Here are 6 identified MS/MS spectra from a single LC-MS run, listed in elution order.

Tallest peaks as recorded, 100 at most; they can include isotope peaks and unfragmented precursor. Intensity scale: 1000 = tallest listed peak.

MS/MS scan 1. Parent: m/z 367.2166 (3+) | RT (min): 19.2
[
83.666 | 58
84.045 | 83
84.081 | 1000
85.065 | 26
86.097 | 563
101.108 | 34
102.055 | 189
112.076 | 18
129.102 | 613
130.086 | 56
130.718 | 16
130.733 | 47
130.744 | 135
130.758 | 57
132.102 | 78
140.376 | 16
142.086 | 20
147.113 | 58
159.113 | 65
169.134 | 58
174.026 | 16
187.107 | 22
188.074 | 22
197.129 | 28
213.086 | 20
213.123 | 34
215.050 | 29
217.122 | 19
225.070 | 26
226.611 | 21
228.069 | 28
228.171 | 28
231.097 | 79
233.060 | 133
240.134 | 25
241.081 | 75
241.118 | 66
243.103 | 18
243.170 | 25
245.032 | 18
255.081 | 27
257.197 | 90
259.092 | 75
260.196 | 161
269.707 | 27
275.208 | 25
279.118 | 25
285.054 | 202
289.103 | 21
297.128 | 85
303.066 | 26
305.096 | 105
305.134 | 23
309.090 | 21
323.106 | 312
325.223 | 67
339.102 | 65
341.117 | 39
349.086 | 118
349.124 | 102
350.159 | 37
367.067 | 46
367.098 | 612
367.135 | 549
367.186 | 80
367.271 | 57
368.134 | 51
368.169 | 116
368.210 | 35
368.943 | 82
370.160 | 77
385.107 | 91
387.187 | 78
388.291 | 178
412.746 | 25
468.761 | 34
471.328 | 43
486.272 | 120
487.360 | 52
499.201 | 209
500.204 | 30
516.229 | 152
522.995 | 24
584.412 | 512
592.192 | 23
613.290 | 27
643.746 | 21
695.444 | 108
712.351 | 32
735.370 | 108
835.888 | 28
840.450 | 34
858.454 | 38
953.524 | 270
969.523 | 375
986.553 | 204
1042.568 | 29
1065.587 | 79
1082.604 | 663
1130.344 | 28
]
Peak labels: 84.05 (immonium E-18), 84.08 (immonium K-17), 86.10 (immonium L/I), 101.11 (a1), 102.06 (immonium E), 132.10 (y1), 240.13 (b2-18), 241.12 (b2-17), 243.17 (y2-17), 260.20 (y2), 325.22 (PVK internal), 370.16 (b3-17), 387.19 (b3), 388.29 (y3), 412.75 (y7-18^2+), 486.27 (y8^2+), 487.36 (y4), 499.20 (b4-17), 500.20 (b4-17 isotope), 516.23 (b4), 584.41 (y5), 695.44 (y6-18), 712.35 (b6), 840.45 (b7), 953.52 (y8-18)
Rank 1: KEEEPVKKI
Reliability: almost certain
Mods: none
Calculated mass: 1098.6285 Da
Backbone bonds with an ion: 7 of 8
Protein match: Heterogeneous nuclear ribonucleoprotein D0 (HNRNPD, Q14103)
Taxon: Homo sapiens
Observed mass: 1098.628 Da

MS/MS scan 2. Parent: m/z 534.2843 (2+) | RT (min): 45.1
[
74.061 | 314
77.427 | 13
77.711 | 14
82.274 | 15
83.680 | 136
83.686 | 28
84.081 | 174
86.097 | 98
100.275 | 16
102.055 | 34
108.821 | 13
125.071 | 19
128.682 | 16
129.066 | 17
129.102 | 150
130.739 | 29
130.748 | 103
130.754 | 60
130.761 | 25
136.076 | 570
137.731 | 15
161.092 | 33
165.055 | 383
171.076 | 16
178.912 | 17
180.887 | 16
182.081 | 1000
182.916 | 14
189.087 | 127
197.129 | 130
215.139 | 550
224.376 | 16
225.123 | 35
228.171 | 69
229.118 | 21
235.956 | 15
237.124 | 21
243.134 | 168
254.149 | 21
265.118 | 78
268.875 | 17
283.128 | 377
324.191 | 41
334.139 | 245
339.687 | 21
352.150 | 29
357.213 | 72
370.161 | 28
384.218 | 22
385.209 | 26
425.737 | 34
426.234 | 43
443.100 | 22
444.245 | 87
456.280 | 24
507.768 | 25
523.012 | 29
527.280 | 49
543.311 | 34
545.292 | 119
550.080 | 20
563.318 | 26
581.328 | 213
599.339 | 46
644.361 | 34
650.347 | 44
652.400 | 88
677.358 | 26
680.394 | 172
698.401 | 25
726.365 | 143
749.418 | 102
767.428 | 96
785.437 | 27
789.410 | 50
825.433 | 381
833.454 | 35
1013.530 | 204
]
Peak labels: 74.06 (immonium T), 84.08 (immonium K-17), 86.10 (immonium L/I), 102.06 (a1), 136.08 (immonium Y), 161.09 (ST-28 internal), 171.08 (ST-18 internal), 182.08 (y1), 189.09 (ST internal), 215.14 (a2), 225.12 (b2-18), 228.17 (VK internal), 229.12 (EV internal), 243.13 (b2), 265.12 (y2-18), 283.13 (y2), 324.19 (b3-18), 352.15 (y3-18), 357.21 (VKE internal), 370.16 (y3), 384.22 (b7-18^2+), 444.25 (KEVS internal), 456.28 (VKEV internal), 581.33 (b5-18), 599.34 (b5), 680.39 (b6-18), 698.40 (b6), 726.37 (y6), 767.43 (b7-18), 785.44 (b7), 825.43 (y7)
Rank 1: EIVKEVSTY
Reliability: almost certain
Mods: none
Calculated mass: 1066.5546 Da
Backbone bonds with an ion: 6 of 8
Observed mass: 1066.554 Da

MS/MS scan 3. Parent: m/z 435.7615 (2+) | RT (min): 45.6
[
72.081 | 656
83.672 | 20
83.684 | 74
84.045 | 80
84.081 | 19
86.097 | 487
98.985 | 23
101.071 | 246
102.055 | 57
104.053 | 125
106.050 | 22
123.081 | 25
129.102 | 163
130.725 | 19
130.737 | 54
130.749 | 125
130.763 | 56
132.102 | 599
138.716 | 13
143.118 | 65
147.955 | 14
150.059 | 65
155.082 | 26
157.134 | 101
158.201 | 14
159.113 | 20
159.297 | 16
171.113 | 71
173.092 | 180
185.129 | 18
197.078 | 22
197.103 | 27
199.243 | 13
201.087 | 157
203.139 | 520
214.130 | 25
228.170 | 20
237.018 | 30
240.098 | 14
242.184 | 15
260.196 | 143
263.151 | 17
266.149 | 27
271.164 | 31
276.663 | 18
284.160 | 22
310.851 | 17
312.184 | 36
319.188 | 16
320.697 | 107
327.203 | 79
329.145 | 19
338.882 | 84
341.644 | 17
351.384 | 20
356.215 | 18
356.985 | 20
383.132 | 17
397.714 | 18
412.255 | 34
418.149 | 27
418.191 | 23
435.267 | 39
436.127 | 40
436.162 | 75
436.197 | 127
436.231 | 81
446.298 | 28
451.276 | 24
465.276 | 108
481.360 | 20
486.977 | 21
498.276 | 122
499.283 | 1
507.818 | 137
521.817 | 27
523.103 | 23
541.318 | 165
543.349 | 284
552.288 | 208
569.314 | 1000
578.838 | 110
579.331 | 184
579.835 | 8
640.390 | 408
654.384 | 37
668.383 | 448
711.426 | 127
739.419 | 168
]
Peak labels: 72.08 (immonium V), 84.05 (immonium Q-17), 86.10 (immonium L/I), 101.07 (immonium Q), 132.10 (y1), 143.12 (AV-28 internal), 171.11 (AV internal), 185.13 (y2-18), 197.10 (b2-17), 203.14 (y2), 214.13 (b2), 498.28 (b5), 499.28 (b5 isotope), 541.32 (a6), 552.29 (b6-17), 569.31 (b6), 640.39 (a7), 668.38 (b7), 711.43 (a8), 739.42 (b8)
Rank 1: GRVGQAVAL
Reliability: almost certain
Mods: none
Calculated mass: 869.5083 Da
Backbone bonds with an ion: 5 of 8
Protein match: C-terminal-binding protein 1 (CTBP1, Q13363)
Taxon: Homo sapiens
Observed mass: 869.508 Da

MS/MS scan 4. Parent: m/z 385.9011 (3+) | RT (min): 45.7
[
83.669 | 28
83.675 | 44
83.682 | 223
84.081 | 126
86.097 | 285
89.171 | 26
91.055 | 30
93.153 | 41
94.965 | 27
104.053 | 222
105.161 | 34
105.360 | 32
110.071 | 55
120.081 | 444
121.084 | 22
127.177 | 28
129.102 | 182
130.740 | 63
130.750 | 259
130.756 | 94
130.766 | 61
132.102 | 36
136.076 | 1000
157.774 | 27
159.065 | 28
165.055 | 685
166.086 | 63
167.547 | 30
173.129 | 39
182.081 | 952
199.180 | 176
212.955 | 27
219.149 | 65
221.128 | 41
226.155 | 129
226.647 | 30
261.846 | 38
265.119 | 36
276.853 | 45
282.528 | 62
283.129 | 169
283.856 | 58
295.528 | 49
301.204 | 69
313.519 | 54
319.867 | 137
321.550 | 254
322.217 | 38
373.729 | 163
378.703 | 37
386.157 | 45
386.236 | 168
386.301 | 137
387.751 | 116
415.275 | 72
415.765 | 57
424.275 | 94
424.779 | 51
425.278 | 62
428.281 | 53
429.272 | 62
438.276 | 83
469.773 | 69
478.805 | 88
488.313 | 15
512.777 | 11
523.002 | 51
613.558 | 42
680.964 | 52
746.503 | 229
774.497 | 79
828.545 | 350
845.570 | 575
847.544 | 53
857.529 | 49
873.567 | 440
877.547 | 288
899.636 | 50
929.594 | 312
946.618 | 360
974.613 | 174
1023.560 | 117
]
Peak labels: 84.08 (immonium K-17), 86.10 (immonium L/I), 120.08 (immonium F), 121.08 (immonium F isotope), 136.08 (immonium Y), 182.08 (y1), 265.12 (y2-18), 283.13 (y2), 387.75 (b6^2+), 428.28 (b7-18^2+), 478.81 (b8-18^2+), 746.50 (a6), 774.50 (b6), 845.57 (a7), 873.57 (b7), 946.62 (a8), 974.61 (b8)
Rank 1: KRLKTFVTY
Reliability: highly likely
Mods: none
Calculated mass: 1154.6812 Da
Backbone bonds with an ion: 3 of 8
Protein match: Baculoviral IAP repeat-containing protein 1 (NAIP, Q13075)
Taxon: Homo sapiens
Observed mass: 1154.681 Da

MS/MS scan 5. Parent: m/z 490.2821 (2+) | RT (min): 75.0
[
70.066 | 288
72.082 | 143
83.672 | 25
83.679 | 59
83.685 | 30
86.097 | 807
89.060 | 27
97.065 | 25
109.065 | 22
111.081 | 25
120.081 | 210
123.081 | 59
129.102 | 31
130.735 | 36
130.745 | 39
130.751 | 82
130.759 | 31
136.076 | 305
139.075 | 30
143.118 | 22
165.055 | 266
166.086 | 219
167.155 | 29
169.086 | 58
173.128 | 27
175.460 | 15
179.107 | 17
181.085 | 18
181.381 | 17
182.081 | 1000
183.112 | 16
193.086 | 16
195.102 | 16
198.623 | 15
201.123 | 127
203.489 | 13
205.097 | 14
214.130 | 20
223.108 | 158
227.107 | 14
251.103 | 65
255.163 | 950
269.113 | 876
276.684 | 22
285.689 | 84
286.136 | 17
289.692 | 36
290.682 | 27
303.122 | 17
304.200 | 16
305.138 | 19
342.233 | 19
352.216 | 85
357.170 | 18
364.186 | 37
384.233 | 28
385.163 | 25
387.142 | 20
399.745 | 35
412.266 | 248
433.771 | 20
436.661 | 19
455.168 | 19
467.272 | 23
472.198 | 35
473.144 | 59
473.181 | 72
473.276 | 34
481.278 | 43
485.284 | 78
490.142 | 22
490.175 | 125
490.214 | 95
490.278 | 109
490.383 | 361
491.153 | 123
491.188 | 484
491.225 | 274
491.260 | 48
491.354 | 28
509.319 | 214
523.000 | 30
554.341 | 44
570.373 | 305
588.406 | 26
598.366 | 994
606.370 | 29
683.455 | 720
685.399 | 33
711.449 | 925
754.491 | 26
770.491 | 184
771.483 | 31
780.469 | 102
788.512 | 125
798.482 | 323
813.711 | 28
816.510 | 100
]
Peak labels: 86.10 (immonium L/I), 136.08 (immonium Y), 173.13 (LS-28 internal), 182.08 (y1), 183.11 (LS-18 internal), 201.12 (LS internal), 214.13 (b2), 251.10 (y2-18), 269.11 (y2), 290.68 (b6-18^2+), 364.19 (y3-18), 384.23 (b4), 399.75 (b8^2+), 467.27 (b5-18), 481.28 (precursor-18^2+), 485.28 (b5), 490.28 (precursor^2+), 570.37 (a6), 598.37 (b6), 683.46 (a7), 711.45 (b7), 770.49 (a8), 780.47 (b8-18), 798.48 (b8)
Rank 1: GRLGTLLSY
Reliability: almost certain
Mods: none
Calculated mass: 978.5498 Da
Backbone bonds with an ion: 6 of 8
Protein match: Pentraxin-4 (PTX4, Q96A99)
Taxon: Homo sapiens
Observed mass: 978.550 Da

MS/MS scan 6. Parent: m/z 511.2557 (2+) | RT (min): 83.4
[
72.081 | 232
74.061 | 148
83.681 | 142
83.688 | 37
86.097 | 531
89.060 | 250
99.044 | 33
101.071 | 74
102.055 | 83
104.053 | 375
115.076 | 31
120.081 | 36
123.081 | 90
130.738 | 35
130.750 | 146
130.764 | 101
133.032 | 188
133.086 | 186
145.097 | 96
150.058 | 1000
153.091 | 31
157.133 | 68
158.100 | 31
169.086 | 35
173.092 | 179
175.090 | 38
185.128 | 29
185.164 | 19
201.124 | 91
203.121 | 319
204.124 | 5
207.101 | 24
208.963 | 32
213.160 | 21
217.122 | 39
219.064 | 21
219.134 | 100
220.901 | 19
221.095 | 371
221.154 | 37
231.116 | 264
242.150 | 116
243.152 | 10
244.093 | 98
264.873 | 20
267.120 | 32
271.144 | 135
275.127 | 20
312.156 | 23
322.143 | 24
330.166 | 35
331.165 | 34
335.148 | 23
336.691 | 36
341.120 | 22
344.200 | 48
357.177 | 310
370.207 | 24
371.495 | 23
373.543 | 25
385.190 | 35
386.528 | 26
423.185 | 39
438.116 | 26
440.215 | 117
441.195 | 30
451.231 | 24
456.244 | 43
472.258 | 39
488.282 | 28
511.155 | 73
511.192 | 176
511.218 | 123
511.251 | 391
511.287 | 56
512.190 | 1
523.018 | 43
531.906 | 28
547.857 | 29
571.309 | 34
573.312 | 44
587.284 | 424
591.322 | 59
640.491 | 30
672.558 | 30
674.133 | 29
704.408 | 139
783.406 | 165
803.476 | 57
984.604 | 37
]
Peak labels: 72.08 (immonium V), 74.06 (immonium T), 86.10 (immonium L/I), 101.07 (immonium Q), 104.05 (immonium M), 145.10 (TA-28 internal), 150.06 (y1), 173.09 (TA internal), 185.16 (VI-28 internal), 203.12 (a2), 204.12 (a2 isotope), 213.16 (VI internal), 221.10 (y2), 231.12 (b2), 242.15 (IQ internal), 243.15 (IQ internal isotope), 244.09 (QD internal), 312.16 (DIT-18 internal), 322.14 (y3), 330.17 (DIT internal), 344.20 (b3), 357.18 (IQD internal), 456.24 (VIQD internal), 472.26 (b4), 587.28 (b5), 783.41 (b7-18)
Rank 1: MVIQDITAM
Reliability: almost certain
Mods: none
Calculated mass: 1020.4984 Da
Backbone bonds with an ion: 7 of 8
Protein match: Putative C-type lectin-like domain family 1 (CLECL1P, Q8IZS7)
Taxon: Homo sapiens
Observed mass: 1020.497 Da

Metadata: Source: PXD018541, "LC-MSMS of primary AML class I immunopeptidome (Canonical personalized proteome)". Sample: Homo sapiens. The study sought tumor-specific antigens for an anti-leukemia vaccine by deep profiling of MHC class I-presented peptides from primary acute myeloid leukemia samples of 19 patients. Immunopeptidomes were searched against personalized canonical proteomes derived from each patient's RNA sequencing. One patient sample was expanded as a xenograft tumor in immunodeficient mice. The sample: material: leukemic blasts; clinical group: acute myeloid leukemia; extract: MHC class I peptides. Which protease was used? None; the peptides were measured undigested. The mass spectrometer was Q Exactive HF.